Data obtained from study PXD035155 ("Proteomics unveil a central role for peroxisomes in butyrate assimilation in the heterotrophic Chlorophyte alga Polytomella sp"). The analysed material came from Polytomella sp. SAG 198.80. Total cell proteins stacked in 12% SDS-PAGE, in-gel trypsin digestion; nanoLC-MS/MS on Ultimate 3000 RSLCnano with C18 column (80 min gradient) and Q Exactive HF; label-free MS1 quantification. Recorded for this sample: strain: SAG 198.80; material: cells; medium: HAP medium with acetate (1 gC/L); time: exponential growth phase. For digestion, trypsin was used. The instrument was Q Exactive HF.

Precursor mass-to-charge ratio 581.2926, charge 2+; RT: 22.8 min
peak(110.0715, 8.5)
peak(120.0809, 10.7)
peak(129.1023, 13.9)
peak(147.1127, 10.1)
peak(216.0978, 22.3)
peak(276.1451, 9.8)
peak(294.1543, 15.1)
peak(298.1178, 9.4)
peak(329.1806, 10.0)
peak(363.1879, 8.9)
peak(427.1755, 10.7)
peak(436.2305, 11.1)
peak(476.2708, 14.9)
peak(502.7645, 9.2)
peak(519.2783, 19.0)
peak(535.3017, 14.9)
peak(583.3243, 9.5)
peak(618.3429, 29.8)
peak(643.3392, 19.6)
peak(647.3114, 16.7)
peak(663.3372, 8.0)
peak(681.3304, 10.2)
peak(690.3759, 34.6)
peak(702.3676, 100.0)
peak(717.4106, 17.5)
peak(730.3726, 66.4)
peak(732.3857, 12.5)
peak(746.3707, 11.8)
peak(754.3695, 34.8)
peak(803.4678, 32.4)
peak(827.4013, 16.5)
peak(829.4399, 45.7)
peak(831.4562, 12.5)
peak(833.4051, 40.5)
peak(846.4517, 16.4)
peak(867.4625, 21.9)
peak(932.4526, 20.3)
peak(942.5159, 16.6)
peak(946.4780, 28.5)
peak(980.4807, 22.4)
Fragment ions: 147.1127: y1, 363.1879: y3, 476.2708: y4, 702.3676: y6, 833.4051: y7, 216.0978: b2, 329.1806: b3, 129.1023: y1-H2O, 294.1543: y5-H2O++
Potential peptides: {"TNIMPELSEK": 0.99}
Mods: none
Elemental formula: C49H84N12O18S
Calculated mass: 1160.5747 Da
Matched intensity: 28%
Backbone bonds with an ion: 6 of 9
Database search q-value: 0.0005
Source protein: Uncharacterized protein (PPAR00522_LOCUS17447, A0A7S0VAJ8)
Residues: 235-244
Residues whose order the peaks leave open: T1-N2, P5-E6, S8-E9